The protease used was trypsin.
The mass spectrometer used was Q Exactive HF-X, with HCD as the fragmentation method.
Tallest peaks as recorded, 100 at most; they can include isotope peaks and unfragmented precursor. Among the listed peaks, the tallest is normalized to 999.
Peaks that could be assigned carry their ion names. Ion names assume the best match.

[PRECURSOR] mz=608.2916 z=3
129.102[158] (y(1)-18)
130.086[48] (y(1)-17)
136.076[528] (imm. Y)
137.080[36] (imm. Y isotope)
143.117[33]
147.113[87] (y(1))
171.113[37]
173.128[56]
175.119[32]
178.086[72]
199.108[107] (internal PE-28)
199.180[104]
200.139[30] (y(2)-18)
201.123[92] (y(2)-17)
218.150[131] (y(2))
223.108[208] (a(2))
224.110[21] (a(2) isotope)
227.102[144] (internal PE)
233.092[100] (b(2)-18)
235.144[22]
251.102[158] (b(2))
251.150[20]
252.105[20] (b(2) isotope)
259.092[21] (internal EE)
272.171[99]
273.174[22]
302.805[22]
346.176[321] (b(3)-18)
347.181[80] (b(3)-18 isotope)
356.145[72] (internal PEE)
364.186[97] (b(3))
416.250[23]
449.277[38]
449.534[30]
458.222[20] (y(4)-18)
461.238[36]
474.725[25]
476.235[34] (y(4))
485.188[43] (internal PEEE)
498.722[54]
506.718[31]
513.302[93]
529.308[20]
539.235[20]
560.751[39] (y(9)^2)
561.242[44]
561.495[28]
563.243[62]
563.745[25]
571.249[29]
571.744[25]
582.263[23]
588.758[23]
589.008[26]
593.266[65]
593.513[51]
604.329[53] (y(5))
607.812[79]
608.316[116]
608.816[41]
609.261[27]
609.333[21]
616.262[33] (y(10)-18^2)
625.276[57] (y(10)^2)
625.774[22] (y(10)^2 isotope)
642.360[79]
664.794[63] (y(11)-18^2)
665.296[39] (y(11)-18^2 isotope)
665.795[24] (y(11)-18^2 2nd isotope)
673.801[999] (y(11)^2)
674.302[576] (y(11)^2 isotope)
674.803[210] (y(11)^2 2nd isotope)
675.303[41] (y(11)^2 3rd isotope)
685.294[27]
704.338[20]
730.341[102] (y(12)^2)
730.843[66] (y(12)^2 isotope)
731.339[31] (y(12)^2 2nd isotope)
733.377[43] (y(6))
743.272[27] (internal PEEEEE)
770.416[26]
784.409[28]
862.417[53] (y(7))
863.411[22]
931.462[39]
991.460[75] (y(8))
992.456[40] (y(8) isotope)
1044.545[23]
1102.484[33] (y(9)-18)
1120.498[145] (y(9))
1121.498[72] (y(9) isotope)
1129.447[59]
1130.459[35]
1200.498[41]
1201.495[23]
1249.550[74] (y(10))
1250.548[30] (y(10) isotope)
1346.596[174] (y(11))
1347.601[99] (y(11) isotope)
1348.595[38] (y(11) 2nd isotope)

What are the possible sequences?
* YSLIPEEEEEKEEAK | 99%

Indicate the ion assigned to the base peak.
At m/z 673.801: y(11)^2, corresponding to the last 11 residues (PEEEEEKEEAK), charge 2+.

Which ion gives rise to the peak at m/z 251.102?
Identity of m/z 251.102: b(2) - the first 2 residues (YS), charge 1+.